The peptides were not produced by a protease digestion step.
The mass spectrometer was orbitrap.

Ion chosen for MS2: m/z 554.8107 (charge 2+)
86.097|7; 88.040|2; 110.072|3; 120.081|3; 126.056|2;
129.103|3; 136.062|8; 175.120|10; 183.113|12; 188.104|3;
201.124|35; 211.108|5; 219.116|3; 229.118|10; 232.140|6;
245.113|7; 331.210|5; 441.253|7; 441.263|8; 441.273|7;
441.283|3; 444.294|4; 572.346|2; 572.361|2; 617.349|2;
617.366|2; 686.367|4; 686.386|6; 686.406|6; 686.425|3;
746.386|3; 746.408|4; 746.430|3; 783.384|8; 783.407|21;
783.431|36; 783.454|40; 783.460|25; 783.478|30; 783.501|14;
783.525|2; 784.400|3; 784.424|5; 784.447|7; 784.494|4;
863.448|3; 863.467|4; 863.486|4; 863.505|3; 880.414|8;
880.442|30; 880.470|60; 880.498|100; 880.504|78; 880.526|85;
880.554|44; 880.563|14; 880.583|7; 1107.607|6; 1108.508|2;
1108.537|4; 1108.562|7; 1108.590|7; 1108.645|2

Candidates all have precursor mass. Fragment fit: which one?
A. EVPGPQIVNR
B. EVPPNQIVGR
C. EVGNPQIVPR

EVPPNQIVGR, choice B. In terms of matched b and y ions, the counts are 4 for A, 9 for B and 3 for C.

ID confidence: 99%
Peaks accounted for:
* 86.097 = immonium L/I
* 175.120 = y1
* 201.124 = a2
* 211.108 = b2-H2O
* 229.118 = b2
* 232.140 = y2
* 331.210 = y3
* 444.294 = y4
* 572.346 = y5
* 686.386 = y6
* 783.454 = y7
* 863.467 = y8-NH3
* 880.498 = y8